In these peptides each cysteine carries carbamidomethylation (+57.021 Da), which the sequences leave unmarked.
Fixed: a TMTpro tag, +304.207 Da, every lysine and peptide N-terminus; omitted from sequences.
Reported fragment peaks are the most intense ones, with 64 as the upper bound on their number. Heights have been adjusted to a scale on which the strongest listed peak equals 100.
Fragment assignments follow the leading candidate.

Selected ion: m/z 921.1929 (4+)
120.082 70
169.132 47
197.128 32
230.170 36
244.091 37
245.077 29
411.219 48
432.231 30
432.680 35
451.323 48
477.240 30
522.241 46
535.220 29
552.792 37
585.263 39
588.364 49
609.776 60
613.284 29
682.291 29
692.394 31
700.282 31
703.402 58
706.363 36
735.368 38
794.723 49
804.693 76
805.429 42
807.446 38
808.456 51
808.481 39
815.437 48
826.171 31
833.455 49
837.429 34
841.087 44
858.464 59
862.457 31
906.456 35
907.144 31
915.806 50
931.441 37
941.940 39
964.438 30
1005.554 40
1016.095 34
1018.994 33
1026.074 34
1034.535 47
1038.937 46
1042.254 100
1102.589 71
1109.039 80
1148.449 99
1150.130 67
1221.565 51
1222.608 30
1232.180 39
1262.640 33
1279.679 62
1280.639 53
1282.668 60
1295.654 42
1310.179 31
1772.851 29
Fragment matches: y1 at 451.32; y4 at 858.46; y5 at 1005.55; y6 at 1102.59; b3 at 588.36; b4 at 703.40; y17-H2O^2 at 1109.04; y19-H2O^2 at 1222.61; imm. F at 120.08
Best candidate: SPVDESGDEVQYGDVPVENGMAPFFEMK
P(correct): 60%

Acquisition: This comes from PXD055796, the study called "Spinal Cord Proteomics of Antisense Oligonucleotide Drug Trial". Organism(s): Homo sapiens. Sample conditions: run type: fraction series; material: spinal cord tissue; extract: high-pH reversed-phase peptide fraction; fraction: 60. The proteins had been digested by trypsin. The peptide ions were fragmented by HCD; the mass spectrometer was Orbitrap Astral.